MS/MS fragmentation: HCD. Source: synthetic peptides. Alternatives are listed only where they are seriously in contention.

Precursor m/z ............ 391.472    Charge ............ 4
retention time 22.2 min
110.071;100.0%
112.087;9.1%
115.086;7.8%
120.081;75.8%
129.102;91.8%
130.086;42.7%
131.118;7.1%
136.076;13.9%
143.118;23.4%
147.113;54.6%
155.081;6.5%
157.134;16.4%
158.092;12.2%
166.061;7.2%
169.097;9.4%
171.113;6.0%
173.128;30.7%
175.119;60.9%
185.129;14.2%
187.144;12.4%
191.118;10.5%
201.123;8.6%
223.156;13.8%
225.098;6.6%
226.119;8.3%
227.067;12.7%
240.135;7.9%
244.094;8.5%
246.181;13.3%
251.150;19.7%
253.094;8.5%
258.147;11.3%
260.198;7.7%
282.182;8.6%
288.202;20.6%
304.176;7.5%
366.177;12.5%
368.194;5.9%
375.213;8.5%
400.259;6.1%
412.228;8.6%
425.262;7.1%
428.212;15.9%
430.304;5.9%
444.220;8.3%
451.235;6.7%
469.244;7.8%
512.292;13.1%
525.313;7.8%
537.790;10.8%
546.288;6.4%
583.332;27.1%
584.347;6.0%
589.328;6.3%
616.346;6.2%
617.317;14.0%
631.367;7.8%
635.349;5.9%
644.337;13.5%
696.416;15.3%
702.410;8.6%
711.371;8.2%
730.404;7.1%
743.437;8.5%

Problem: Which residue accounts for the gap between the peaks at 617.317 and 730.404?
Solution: The spacing comes out at 113.087. That corresponds to leucine or isoleucine (L/I), residue mass 113.084.

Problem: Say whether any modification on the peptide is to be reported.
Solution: No modifications to list.

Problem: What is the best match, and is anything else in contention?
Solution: {"AFRQNIHLASHLR": "firm, 99%"}

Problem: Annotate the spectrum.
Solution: 175.119 = y1+ | 288.202 = y2+ | 425.262 = y3+ | 512.292 = y4+ | 583.332 = y5+ | 696.416 = y6+ | 375.213 = b3+ | 617.317 = b5+ | 730.404 = b6+ | 158.092 = y1-NH3+ | 191.118 = a2+ | 702.410 = a6+ | 110.071 = imm(H) | 112.087 = imm(R-NH3) | 120.081 = imm(F)

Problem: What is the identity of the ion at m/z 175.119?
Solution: Peak m/z 175.119 -> y1+: the last residue (R), charge 1+.